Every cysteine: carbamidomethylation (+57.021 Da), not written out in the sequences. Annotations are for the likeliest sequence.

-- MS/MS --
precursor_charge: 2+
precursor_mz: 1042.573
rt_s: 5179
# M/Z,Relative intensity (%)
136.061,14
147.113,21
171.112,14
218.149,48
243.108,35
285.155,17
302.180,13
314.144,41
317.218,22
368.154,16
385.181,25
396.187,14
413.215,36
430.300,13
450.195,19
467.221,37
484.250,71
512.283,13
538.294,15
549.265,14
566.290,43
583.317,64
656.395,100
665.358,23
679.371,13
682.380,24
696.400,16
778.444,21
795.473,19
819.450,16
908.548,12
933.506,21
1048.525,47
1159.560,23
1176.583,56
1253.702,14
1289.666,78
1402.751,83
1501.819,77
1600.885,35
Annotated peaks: [(147.11, "y(1) +K"), (218.15, "y(2) +A"), (317.22, "y(3) +V"), (430.30, "y(4) +L"), (656.40, "y(6) +PE"), (819.45, "y(7) +Y"), (933.51, "y(8) +N"), (1048.53, "y(9) +D"), (1176.58, "y(10) +Q"), (1289.67, "y(11) +L"), (1402.75, "y(12) +L"), (1501.82, "y(13) +V"), (1600.89, "y(14) +V"), (171.11, "b(2) +VA"), (285.16, "b(3) +N"), (413.22, "b(4) +Q"), (484.25, "b(5) +A"), (583.32, "b(6) +V"), (682.38, "b(7) +V"), (795.47, "b(8) +L"), (908.55, "b(9) +L"), (1159.56, "y(10)-NH3"), (396.19, "b(4)-NH3"), (467.22, "b(5)-NH3"), (566.29, "b(6)-NH3"), (665.36, "b(7)-NH3"), (778.44, "b(8)-NH3"), (243.11, "internal NQ"), (314.14, "internal ANQ"), (385.18, "internal ANQA")]
ID: VANQAVVLLQDNYPELVAK
How sure: firm
Modifications: none
Intensity explained: 88%
Bond coverage: 16 of 18
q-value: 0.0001

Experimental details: The material is from Marchantia polymorpha. Experimental condition: run type: fraction series; material: thallus with rhizoids; pooled conditions: Tak-1, Tak-2, Mpfer-1, Mpmri-1; extract: strong cation exchange fractionation; fraction: SCX fraction 6. Digestion protease: trypsin. Instrument and fragmentation method: Q Exactive Plus, HCD.